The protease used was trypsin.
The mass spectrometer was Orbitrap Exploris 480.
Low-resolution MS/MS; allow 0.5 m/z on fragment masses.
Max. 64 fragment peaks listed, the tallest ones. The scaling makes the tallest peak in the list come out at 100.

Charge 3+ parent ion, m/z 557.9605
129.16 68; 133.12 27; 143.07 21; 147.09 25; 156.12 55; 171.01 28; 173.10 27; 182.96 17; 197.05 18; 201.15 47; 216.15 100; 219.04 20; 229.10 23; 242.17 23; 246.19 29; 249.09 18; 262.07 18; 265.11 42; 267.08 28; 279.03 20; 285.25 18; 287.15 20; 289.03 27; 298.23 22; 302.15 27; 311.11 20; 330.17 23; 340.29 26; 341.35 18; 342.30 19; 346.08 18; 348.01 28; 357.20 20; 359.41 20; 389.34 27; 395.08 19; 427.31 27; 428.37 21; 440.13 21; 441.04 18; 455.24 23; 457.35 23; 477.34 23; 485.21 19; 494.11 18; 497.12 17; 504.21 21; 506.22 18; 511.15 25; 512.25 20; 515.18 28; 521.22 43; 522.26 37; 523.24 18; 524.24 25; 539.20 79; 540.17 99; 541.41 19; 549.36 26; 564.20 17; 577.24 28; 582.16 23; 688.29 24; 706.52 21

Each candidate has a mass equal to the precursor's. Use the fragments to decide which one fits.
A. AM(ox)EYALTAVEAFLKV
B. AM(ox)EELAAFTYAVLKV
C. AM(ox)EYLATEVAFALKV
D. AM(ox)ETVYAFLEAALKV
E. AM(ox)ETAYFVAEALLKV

Answer: A

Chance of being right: 99%
Peak identities:
y2	246.19
y4	506.22
y5	577.24
y6	706.52
b2	219.04
b3	348.01
b4	511.15
b5	582.16
b5-H2O	564.20
b10-H2O^2+	539.20